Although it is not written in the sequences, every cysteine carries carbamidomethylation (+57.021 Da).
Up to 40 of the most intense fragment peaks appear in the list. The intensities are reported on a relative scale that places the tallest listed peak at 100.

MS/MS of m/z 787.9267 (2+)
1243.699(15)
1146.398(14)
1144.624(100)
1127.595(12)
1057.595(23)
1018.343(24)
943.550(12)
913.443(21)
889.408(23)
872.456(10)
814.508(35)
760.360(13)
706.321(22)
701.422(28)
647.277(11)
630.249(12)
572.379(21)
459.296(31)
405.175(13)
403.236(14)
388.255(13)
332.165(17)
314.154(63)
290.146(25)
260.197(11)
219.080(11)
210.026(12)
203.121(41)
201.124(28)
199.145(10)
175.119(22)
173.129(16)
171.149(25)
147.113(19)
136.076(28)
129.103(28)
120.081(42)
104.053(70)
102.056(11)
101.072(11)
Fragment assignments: 147.113 [y1] | 260.197 [y2] | 388.255 [y3] | 459.296 [y4] | 572.379 [y5] | 701.422 [y6] | 814.508 [y7] | 943.550 [y8] | 1057.595 [y9] | 1144.624 [y10] | 1243.699 [y11] | 201.124 [b2] | 332.165 [b3] | 129.103 [y1-H2O] | 1127.595 [y10-NH3] | 314.154 [b3-H2O] | 173.129 [a2] | 219.080 [internal SM] | 101.072 [imm(Q)] | 102.056 [imm(E)] | 104.053 [imm(M)]
Match: LSMVSNELELAQIK
ID confidence: 99%
Modifications: none | Calculated mass: 1573.8385 Da | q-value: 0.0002 | From protein: Uncharacterized protein (Tb11.01.2310, Q383M5) | Position in protein: 121-134 | Taxon: Trypanosoma brucei | Precursor neutral mass: 1573.839 Da | Order taken from the database: L1-S2

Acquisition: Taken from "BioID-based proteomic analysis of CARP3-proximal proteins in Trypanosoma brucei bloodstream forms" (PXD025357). The sample derives from Trypanosoma brucei. Recorded for this sample: material: cells; time: bloodstream form. The digesting enzyme was trypsin. MS used: Q Exactive. Note that fragments of known charge are reported as if singly charged.